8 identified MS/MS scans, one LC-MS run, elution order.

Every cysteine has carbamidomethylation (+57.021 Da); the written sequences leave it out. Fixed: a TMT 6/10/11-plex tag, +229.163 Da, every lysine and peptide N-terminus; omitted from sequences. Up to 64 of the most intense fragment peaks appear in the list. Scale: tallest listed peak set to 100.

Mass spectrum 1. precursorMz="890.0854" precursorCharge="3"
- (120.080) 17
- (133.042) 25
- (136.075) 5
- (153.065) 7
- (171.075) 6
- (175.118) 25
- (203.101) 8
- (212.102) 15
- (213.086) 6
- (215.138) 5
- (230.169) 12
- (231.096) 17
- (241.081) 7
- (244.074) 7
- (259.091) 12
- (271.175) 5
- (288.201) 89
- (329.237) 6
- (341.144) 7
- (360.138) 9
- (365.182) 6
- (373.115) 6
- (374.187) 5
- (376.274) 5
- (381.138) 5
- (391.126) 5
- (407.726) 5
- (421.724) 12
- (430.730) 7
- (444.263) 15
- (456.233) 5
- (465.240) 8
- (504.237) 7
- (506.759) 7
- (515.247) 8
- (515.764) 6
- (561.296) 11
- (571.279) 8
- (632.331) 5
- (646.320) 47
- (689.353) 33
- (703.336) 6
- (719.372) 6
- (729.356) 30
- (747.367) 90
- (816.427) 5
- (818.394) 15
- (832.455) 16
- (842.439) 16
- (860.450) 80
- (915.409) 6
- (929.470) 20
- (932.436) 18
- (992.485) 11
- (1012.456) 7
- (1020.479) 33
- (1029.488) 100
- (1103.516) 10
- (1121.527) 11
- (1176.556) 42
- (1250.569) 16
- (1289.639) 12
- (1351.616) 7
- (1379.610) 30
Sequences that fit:
#1 VDSDTLCTEEIFPNEGAGTDLR	secure, 99%
Matched intensity: 87%
Bond coverage: 18 of 21
Explained peaks: 1029.488 -> y10, 747.367 -> b5, 288.201 -> y2, 860.450 -> b6, 646.320 -> b4, 1176.556 -> y11, 689.353 -> y7, 1020.479 -> b7, 729.356 -> b5-18, 1379.610 -> b10, 133.042 -> immonium C(cam), 175.118 -> y1, 932.436 -> y9, 120.080 -> immonium F, 231.096 -> internal-TE, 832.455 -> a6, 1250.569 -> b9, 842.439 -> b6-18, 212.102 -> internal-PN, 818.394 -> y8, 444.263 -> b2, 230.169 -> intact tag, 259.091 -> internal-EE, 1289.639 -> y12, 561.296 -> y5, 1121.527 -> b8, 992.485 -> a7, 1103.516 -> b8-18, 360.138 -> internal-TEE, 203.101 -> internal-TE-28, 515.247 -> y10^2, 341.144 -> internal-PNE, 1012.456 -> y10-17, 1351.616 -> a10, 241.081 -> internal-EE-18, 213.086 -> internal-TE-18, 373.115 -> internal-CTE-18, 915.409 -> y9-17, 329.237 -> b1, 719.372 -> a5, 215.138 -> internal-TL, 632.331 -> y6, 271.175 -> y2-17, 391.126 -> internal-CTE

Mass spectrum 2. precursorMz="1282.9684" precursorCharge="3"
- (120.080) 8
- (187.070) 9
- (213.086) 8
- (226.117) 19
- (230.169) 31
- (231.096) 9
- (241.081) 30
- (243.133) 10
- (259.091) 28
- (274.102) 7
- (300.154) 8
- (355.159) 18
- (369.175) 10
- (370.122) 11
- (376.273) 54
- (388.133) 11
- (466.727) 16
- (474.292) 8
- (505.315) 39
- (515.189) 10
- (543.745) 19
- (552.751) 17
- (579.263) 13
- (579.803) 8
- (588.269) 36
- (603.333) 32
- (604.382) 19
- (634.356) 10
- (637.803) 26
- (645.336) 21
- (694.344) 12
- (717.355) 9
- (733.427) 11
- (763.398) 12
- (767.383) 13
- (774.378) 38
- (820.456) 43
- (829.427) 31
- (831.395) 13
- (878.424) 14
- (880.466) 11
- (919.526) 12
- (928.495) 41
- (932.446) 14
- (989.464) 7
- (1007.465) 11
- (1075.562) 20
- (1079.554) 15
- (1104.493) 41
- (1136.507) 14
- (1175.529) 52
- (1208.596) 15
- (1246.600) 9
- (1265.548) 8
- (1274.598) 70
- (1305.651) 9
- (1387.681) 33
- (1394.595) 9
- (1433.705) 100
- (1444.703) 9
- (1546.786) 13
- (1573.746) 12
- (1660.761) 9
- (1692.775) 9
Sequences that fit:
#1 ETGGAEGTGDAVLGESVLEEGLLPQECVSEVEK	secure, 99%
Matched intensity: 65%
Bond coverage: 22 of 32
Explained peaks: 1433.705 -> y10, 1274.598 -> b12, 376.273 -> y1, 1175.529 -> b11, 820.456 -> y5, 1104.493 -> b10, 505.315 -> y2, 774.378 -> b6, 1387.681 -> b13, 230.169 -> intact tag, 241.081 -> internal-EE-18, 259.091 -> internal-EE, 645.336 -> b5, 226.117 -> internal-PQ, 604.382 -> y3, 355.159 -> internal-PQE, 1079.554 -> y7, 1208.596 -> y8, 932.446 -> b8, 831.395 -> b7, 1546.786 -> y11, 1573.746 -> b15, 919.526 -> y6, 733.427 -> y4, 243.133 -> internal-LE, 515.189 -> internal-PQEC, 231.096 -> internal-EE-28, 717.355 -> y10^2, 1246.600 -> a12, 1660.761 -> b16, 187.070 -> internal-EG, 1444.703 -> b14, 300.154 -> internal-LGE, 274.102 -> internal-TGD, 989.464 -> b9

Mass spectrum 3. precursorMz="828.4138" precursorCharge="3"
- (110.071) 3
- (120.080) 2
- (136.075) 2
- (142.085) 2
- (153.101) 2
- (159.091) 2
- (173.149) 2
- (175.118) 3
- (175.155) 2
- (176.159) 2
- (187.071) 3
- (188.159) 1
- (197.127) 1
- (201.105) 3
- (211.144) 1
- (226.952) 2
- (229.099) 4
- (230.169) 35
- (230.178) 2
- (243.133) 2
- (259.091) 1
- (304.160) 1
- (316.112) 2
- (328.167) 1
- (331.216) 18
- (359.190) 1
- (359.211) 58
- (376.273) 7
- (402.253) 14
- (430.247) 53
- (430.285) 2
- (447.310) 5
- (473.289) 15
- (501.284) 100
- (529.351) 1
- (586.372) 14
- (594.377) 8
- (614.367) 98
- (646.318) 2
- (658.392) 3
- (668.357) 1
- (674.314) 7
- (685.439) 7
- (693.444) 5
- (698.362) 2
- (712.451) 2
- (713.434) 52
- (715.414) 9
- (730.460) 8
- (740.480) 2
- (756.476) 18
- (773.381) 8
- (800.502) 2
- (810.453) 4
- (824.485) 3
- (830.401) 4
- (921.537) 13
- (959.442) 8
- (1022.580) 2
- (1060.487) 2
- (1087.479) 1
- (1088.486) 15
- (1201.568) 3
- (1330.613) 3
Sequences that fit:
#1 EEGEVGEEIEMTPMVFAK	secure, 99%
Matched intensity: 32%
Bond coverage: 15 of 17
Explained peaks: 359.211 -> b1, 230.169 -> intact tag, 331.216 -> a1, 1088.486 -> b8, 921.537 -> y6, 594.377 -> y3, 959.442 -> b7, 773.381 -> b5, 674.314 -> b4, 376.273 -> y1, 447.310 -> y2, 693.444 -> y4, 830.401 -> b6, 824.485 -> y5, 1330.613 -> b10, 1201.568 -> b9, 120.080 -> immonium F, 646.318 -> a4, 1060.487 -> a8, 1022.580 -> y7, 316.112 -> internal-EGE, 430.285 -> y2-17, 328.167 -> internal-PMV

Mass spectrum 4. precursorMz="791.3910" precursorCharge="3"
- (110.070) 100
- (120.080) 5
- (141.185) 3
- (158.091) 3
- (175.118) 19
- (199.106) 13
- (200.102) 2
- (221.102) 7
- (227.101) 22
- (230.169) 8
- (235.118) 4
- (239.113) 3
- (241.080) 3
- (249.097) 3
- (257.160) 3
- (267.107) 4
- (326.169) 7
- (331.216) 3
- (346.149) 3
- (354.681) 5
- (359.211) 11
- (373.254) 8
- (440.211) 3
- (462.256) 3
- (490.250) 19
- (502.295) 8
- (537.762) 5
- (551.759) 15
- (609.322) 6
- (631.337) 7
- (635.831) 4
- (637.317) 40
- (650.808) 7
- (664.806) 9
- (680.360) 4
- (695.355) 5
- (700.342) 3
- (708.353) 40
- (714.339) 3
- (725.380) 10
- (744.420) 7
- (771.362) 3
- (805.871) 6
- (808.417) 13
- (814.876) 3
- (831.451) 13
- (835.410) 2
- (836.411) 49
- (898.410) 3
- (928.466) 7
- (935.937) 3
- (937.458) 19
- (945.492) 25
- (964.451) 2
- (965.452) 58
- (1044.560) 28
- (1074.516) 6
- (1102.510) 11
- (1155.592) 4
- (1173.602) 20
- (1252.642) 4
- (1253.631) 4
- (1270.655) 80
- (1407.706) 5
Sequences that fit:
#1 EMFAQEHPEVNSLEEVVR	secure, 99%
Matched intensity: 93%
Bond coverage: 16 of 17
Explained peaks: 110.070 -> immonium H, 1270.655 -> y11, 965.452 -> b6, 836.411 -> b5, 708.353 -> b4, 637.317 -> b3, 1044.560 -> y9, 945.492 -> y8, 227.101 -> internal-PE, 1173.602 -> y10, 175.118 -> y1, 937.458 -> a6, 490.250 -> b2, 551.759 -> b7^2, 808.417 -> a5, 831.451 -> y7, 199.106 -> internal-PE-28, 359.211 -> b1, 1102.510 -> b7, 664.806 -> b9^2, 502.295 -> y4, 230.169 -> intact tag, 373.254 -> y3, 744.420 -> y6, 326.169 -> internal-PEV, 631.337 -> y5, 928.466 -> y8-17, 609.322 -> a3, 1074.516 -> a7, 805.871 -> b12-18^2, 120.080 -> immonium F, 1407.706 -> y12, 695.355 -> y12-18^2, 680.360 -> a4, 267.107 -> internal-EH, 1155.592 -> y10-18, 1253.631 -> y11-17, 235.118 -> internal-HP, 1252.642 -> y11-18, 635.831 -> y11^2, 331.216 -> a1, 771.362 -> b11^2, 239.113 -> internal-EH-28, 462.256 -> a2, 440.211 -> internal-PEVN, 257.160 -> y2-17, 814.876 -> b12^2, 714.339 -> b10^2, 935.937 -> b14^2, 158.091 -> y1-17, 249.097 -> internal-EH-18, 200.102 -> internal-AQ

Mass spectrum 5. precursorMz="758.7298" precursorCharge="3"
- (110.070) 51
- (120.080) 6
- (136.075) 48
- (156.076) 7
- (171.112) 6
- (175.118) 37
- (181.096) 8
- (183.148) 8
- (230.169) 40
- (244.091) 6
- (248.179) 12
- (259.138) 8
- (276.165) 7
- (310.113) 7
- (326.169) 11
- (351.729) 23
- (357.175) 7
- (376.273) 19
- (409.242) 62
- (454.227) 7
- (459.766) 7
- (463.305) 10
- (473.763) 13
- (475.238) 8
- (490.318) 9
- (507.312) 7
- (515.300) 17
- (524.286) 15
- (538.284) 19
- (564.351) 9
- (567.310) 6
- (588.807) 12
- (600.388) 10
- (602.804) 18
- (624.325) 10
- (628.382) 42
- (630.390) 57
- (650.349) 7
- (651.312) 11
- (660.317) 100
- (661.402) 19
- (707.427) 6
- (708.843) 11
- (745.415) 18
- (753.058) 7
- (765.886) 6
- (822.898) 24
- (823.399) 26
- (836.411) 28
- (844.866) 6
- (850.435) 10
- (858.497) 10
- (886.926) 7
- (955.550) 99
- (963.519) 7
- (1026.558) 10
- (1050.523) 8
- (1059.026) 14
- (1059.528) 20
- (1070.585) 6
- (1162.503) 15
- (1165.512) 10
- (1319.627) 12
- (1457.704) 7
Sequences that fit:
#1 KDDEEEDPLDQLITR	secure, 99%
Matched intensity: 57%
Bond coverage: 12 of 14
Explained peaks: 660.317 -> b7^2, 955.550 -> y8, 409.242 -> b3^2, 630.390 -> y5, 230.169 -> intact tag, 175.118 -> y1, 823.399 -> b10^2 iso1, 822.898 -> b10^2, 351.729 -> b2^2, 538.284 -> b5^2, 602.804 -> b6^2, 745.415 -> y6, 473.763 -> b4^2, 1319.627 -> b7, 651.312 -> b7-18^2, 708.843 -> b8^2, 326.169 -> internal-DPL, 858.497 -> y7, 259.138 -> y2-17, 886.926 -> b11^2, 454.227 -> internal-PLDQ, 753.058 -> precursor-17^3, 1457.704 -> y12, 276.165 -> y2, 357.175 -> internal-LDQ, 1070.585 -> y9, 244.091 -> internal-DQ, 567.310 -> internal-PLDQL

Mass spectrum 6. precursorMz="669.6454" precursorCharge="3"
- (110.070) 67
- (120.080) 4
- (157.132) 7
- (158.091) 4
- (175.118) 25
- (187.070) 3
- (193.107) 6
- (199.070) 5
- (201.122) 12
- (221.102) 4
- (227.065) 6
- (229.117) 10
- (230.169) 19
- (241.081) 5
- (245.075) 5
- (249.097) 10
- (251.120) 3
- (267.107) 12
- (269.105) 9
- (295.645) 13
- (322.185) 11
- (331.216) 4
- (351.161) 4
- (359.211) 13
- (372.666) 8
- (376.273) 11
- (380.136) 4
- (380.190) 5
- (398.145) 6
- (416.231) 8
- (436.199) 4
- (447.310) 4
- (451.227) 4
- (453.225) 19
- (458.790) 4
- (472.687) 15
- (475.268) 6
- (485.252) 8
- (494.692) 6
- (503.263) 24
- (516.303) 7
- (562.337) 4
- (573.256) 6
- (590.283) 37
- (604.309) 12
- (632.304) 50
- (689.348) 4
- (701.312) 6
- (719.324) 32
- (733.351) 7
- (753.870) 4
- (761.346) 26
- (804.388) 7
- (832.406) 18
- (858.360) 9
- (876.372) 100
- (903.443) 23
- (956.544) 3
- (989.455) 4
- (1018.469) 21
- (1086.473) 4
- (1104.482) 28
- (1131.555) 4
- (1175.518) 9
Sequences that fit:
#1 EGSEEDLDALEHMFR	secure, 99%
Matched intensity: 87%
Bond coverage: 14 of 14
Explained peaks: 876.372 -> b6, 110.070 -> immonium H, 632.304 -> b4, 590.283 -> y4, 719.324 -> y5, 1104.482 -> b8, 761.346 -> b5, 175.118 -> y1, 503.263 -> b3, 903.443 -> y7, 1018.469 -> y8, 453.225 -> y3, 230.169 -> intact tag, 832.406 -> y6, 359.211 -> b1, 295.645 -> y4^2, 604.309 -> a4, 267.107 -> internal-EH, 201.122 -> internal-DL-28, 322.185 -> y2, 229.117 -> internal-DL, 249.097 -> internal-EH-18, 858.360 -> b6-18, 269.105 -> internal-HM, 1175.518 -> b9, 416.231 -> b2, 485.252 -> b3-18, 733.351 -> a5, 398.145 -> internal-EHM, 475.268 -> a3, 573.256 -> y4-17, 701.312 -> y5-18, 227.065 -> internal-ED-18, 245.075 -> internal-ED, 380.190 -> internal-LEH, 436.199 -> y3-17, 351.161 -> y5-18^2, 989.455 -> b7, 331.216 -> a1, 158.091 -> y1-17, 120.080 -> immonium F, 1086.473 -> b8-18, 451.227 -> internal-ALEH, 380.136 -> internal-EHM-18, 1131.555 -> y9, 187.070 -> internal-DA

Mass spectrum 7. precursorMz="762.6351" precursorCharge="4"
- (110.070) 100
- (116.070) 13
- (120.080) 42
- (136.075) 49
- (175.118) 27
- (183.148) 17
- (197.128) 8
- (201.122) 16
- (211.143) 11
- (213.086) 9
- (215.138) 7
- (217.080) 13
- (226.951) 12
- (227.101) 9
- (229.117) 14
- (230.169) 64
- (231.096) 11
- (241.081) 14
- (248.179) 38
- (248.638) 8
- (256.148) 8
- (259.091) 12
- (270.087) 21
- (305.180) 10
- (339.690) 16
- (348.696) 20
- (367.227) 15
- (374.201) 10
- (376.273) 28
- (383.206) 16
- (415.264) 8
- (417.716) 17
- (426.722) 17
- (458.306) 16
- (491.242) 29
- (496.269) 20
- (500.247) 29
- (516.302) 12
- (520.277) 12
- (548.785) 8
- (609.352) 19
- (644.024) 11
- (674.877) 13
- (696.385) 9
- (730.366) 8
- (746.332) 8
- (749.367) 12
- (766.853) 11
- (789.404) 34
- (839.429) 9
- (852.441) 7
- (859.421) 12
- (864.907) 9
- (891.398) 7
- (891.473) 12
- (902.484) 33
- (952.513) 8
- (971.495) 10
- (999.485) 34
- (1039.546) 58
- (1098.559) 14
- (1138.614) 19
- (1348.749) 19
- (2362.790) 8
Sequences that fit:
#1 HELSSSEVVEEEDPLVHLSEDVIAR	secure, 99%
Matched intensity: 66%
Bond coverage: 13 of 24
Explained peaks: 110.070 -> immonium H, 230.169 -> intact tag, 1039.546 -> y9, 999.485 -> b7, 789.404 -> y7, 902.484 -> y8, 500.247 -> b7^2, 491.242 -> b7-18^2, 175.118 -> y1, 348.696 -> b4^2, 496.269 -> b2, 1138.614 -> y10, 609.352 -> b3, 1348.749 -> y12, 183.148 -> internal-PL-28, 426.722 -> b6-18^2, 201.122 -> internal-LS, 458.306 -> y4, 339.690 -> b4-18^2, 383.206 -> b5-18^2, 367.227 -> b1, 229.117 -> internal-EV, 241.081 -> internal-EE-18, 1098.559 -> b8, 217.080 -> internal-SE, 674.877 -> y12^2, 259.091 -> internal-EE, 520.277 -> y9^2, 211.143 -> internal-PL, 231.096 -> internal-EE-28, 971.495 -> a7, 305.180 -> b3^2, 213.086 -> internal-DP, 696.385 -> b4, 248.638 -> b2^2, 852.441 -> b6-18

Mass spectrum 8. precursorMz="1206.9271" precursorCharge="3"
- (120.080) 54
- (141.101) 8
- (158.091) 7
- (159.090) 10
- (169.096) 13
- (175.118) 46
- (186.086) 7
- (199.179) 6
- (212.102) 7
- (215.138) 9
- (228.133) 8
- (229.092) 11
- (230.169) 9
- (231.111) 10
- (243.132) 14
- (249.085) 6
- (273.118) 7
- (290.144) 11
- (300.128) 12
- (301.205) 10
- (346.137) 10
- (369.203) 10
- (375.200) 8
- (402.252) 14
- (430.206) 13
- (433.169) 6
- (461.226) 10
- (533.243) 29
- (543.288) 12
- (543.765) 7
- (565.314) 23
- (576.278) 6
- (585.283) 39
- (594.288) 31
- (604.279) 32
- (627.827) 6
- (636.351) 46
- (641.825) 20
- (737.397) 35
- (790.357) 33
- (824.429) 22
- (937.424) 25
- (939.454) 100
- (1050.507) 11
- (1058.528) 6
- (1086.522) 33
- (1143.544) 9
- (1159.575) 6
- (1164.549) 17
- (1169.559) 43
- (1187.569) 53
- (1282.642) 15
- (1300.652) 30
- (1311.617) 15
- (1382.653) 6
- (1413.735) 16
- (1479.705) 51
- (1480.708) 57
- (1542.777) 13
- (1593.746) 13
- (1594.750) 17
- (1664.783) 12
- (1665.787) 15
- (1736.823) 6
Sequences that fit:
#1 ATYATSDFTLLELNNAANPAFNLFWAGWDR	secure, 99%
Matched intensity: 85%
Bond coverage: 25 of 29
Explained peaks: 939.454 -> b7, 1480.708 -> y12 iso1, 120.080 -> immonium F, 1187.569 -> b9, 1479.705 -> y12, 636.351 -> b4, 175.118 -> y1, 1169.559 -> b9-18, 737.397 -> b5, 790.357 -> y6, 1086.522 -> b8, 604.279 -> y5, 1300.652 -> b10, 533.243 -> y4, 937.424 -> y7, 565.314 -> b3, 824.429 -> b6, 1594.750 -> y13 iso1, 1164.549 -> y9, 1413.735 -> b11, 1311.617 -> y10, 1282.642 -> b10-18, 1665.787 -> y14 iso1, 243.132 -> internal-LE, 402.252 -> b2, 1542.777 -> b12, 430.206 -> internal-NPAF, 1593.746 -> y13, 169.096 -> internal-PA, 1664.783 -> y14, 543.288 -> internal-PAFNL, 300.128 -> internal-NNA, 1050.507 -> y8, 229.092 -> internal-NN, 290.144 -> y2, 301.205 -> b1, 159.090 -> immonium W, 230.169 -> intact tag, 215.138 -> internal-TL, 141.101 -> internal-PA-28, 228.133 -> internal-LN, 375.200 -> internal-FNL, 212.102 -> internal-NP, 158.091 -> y1-17, 273.118 -> y2-17, 186.086 -> internal-NA, 1058.528 -> a8, 1159.575 -> a9, 1382.653 -> y11

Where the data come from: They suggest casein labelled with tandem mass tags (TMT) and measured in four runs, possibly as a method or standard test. Digestion of the proteins employed trypsin. The peptide ions were fragmented by HCD.